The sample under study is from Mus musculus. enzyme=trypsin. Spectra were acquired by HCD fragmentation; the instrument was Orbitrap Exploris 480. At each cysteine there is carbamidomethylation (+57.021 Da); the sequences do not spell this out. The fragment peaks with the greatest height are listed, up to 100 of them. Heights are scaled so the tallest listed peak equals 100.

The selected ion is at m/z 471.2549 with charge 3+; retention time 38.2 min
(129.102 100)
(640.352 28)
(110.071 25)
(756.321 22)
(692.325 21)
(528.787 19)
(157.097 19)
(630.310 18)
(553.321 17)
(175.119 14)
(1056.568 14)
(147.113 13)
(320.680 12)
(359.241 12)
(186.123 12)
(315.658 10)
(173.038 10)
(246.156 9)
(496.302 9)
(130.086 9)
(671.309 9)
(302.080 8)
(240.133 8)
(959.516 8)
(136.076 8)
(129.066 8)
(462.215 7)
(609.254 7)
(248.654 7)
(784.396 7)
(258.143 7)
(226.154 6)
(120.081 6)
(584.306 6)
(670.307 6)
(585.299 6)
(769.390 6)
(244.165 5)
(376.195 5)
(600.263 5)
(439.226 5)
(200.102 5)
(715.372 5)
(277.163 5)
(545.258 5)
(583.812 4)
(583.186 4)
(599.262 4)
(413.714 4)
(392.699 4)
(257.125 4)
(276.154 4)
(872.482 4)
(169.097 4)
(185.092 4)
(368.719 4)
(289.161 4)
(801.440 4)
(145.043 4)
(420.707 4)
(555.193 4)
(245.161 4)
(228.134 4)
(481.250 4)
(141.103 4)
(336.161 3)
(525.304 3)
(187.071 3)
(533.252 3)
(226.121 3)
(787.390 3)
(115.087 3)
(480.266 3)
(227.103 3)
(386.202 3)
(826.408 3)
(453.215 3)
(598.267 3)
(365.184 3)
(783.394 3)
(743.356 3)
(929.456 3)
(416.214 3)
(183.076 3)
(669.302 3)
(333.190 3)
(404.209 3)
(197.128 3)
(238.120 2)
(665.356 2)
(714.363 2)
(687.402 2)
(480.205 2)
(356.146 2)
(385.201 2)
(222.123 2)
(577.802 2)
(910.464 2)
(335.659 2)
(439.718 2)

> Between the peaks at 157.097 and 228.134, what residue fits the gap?
They sit 71.037 apart, and that matches alanine (A) (residue mass 71.037).

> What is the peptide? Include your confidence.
{"VGAQPSANSKPVEK": "secure"}

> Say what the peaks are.
129.102 a2, 528.787 y10++, 157.097 b2, 1056.568 y10, 147.113 y1, 130.086 y1-NH3, 959.516 y9, 258.143 y2-H2O, 584.306 y11-NH3++, 585.299 int PSANSK, 583.812 y11-H2O++, 257.125 int GAQ, 276.154 y2, 872.482 y8, 801.440 y7, 228.134 b3, 687.402 y6

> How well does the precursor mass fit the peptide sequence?
The calculated m/z comes out at 471.2562, for an error of -2.7 ppm.

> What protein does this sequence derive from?
Zinc finger protein 516 (Znf516, Q7TSH3), residues 932 to 945.

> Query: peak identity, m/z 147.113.
m/z 147.113 is identified as y1, representing the last residue (K), charge 1+.